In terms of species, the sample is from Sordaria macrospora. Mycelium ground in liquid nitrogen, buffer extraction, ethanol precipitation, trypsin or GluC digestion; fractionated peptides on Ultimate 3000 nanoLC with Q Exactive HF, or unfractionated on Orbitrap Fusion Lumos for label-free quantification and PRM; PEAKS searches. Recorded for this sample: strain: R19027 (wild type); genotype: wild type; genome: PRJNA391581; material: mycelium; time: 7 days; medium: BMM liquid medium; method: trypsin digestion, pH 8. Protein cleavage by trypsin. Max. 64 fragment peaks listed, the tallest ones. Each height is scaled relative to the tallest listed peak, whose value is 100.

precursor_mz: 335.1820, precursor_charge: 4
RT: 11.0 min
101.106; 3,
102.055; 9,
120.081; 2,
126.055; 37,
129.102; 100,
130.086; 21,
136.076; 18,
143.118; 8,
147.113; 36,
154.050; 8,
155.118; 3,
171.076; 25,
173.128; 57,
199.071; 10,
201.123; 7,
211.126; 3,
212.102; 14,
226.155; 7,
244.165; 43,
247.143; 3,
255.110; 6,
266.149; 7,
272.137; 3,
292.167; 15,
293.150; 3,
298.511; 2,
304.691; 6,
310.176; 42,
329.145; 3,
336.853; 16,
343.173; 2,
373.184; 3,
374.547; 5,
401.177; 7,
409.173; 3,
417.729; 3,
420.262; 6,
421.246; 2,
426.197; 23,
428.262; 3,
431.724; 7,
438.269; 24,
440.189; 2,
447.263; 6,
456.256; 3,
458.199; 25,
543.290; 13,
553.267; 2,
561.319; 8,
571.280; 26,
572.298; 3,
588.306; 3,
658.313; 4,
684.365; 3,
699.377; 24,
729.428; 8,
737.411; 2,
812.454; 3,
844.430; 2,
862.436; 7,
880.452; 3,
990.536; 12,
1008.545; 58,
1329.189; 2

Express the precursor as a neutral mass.
Neutral mass = 4 × (m/z − 1.00728) = 1336.699 Da.

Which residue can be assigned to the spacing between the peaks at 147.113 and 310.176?
The gap comes to 163.063. The residue that fits is tyrosine (Y), residue mass 163.063.

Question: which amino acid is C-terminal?
Lysine, symbol K.

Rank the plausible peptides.
ESLDREGIKYK
Match confidence: confident, 99%

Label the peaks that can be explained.
- immonium K, 101.106
- a1, 102.055
- y1-H2O, 129.102
- y1-NH3, 130.086
- immonium Y, 136.076
- y1, 147.113
- b2-H2O, 199.071
- y3-NH3(2+), 211.126
- y2-H2O, 292.167
- y2-NH3, 293.150
- y7(3+), 298.511
- y5(2+), 304.691
- y2, 310.176
- y8(3+), 336.853
- internal REG, 343.173
- y9(3+), 374.547
- internal DRE, 401.177
- y3-H2O, 420.262
- y3-NH3, 421.246
- y3, 438.269
- y7(2+), 447.263
- internal REGI, 456.256
- internal DREG, 458.199
- y9(2+), 561.319
- y6, 737.411
- y8-H2O, 990.536
- y8, 1008.545